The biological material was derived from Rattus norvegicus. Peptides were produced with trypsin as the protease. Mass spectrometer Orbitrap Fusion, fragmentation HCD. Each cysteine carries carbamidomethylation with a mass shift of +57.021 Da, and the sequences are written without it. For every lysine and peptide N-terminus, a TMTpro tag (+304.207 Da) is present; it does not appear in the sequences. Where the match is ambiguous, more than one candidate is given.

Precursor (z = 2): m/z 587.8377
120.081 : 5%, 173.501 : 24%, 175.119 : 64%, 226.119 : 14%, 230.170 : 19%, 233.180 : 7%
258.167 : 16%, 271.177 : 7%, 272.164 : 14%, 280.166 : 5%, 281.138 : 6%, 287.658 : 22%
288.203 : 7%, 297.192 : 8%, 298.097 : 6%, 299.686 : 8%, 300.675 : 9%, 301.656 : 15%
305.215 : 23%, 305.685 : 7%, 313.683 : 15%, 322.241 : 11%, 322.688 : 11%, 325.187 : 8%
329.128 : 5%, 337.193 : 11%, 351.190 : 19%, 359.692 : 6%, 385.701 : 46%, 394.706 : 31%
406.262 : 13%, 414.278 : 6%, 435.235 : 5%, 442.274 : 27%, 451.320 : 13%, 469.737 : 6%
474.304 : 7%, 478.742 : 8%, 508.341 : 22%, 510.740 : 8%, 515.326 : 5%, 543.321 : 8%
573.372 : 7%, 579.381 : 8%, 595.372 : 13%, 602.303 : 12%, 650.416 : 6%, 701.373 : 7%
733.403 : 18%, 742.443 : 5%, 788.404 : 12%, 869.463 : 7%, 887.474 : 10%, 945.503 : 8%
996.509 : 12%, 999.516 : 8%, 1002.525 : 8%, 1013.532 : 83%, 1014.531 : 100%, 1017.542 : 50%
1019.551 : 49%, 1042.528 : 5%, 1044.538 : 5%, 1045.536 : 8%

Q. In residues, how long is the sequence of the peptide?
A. 7 residues in total.

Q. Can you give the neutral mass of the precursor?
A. Result 1173.661 Da; calc: (m/z − 1.00728) × 2.

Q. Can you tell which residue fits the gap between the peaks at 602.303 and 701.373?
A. The residue mass of valine (V) is 99.068, which matches the gap of 99.070.

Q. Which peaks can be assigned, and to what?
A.
m/z 175.12: y1
m/z 271.18: y2-NH3
m/z 288.20: y2
m/z 305.22: cleaved tag
m/z 385.70: b4-H2O 2+
m/z 394.71: b4 2+
m/z 414.28: a1
m/z 435.24: b5-H2O 2+
m/z 442.27: b1
m/z 474.30: y4
m/z 573.37: y5
m/z 602.30: b2
m/z 701.37: b3
m/z 733.40: y6
m/z 788.40: b4
m/z 869.46: b5-H2O
m/z 887.47: b5

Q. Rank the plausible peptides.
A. HCVSVLR, 98%

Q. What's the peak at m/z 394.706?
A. The peak at m/z 394.706 belongs to b4 2+, i.e. the first 4 residues (HCVS), charge 2+.

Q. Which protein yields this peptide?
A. Lethal(2) giant larvae protein homolog 1 (Llgl1, Q8K4K5), residues 320 to 326.